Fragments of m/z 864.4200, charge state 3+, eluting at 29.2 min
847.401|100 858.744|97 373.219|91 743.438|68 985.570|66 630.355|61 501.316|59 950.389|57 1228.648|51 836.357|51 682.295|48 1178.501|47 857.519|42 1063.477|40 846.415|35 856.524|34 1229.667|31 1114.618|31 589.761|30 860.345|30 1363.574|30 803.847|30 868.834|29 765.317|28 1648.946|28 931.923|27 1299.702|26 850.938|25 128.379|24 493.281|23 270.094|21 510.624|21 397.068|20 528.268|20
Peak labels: y3 +PTR 373.22, y4 +K 501.32, y5 +E 630.36, y6 +I 743.44, y7 +L 856.52, y8 +E 985.57, y8(2+) 493.28, y9 +E 1114.62, y10 +N 1228.65, y11 +A 1299.70, b6 765.32, b7 +A 836.36, b8 +N 950.39, b9 +L 1063.48, b10 +D 1178.50, b10(2+) 589.76, b12 +NA 1363.57, b12(2+) 682.30, b14(2+) +NE 803.85, precursor-NH3(3+) 858.74
Assignment: SYRDNEANLDNANEELIEKPTR
Confidence in the match: firm, 99%
PTMs: none
Formula: C107H171N33O42
Theoretical neutral mass: 2590.2259 Da
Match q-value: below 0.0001
Protein match: DNA-directed RNA polymerase II subunit RPB2 (rpb-2, Q10578)
Location: 819-840
Protein's organism: Caenorhabditis elegans
Residues whose order the peaks leave open: S1-E6, P20-R22

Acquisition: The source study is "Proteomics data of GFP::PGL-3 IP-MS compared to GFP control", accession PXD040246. Sample: Caenorhabditis elegans. Sample conditions: material: embryos; treatment: heat stress (26 °C); extract: GFP-Trap immunoprecipitation. Cleavage enzyme: trypsin. The instrument in this experiment was Orbitrap Exploris 480; ions were fragmented by HCD.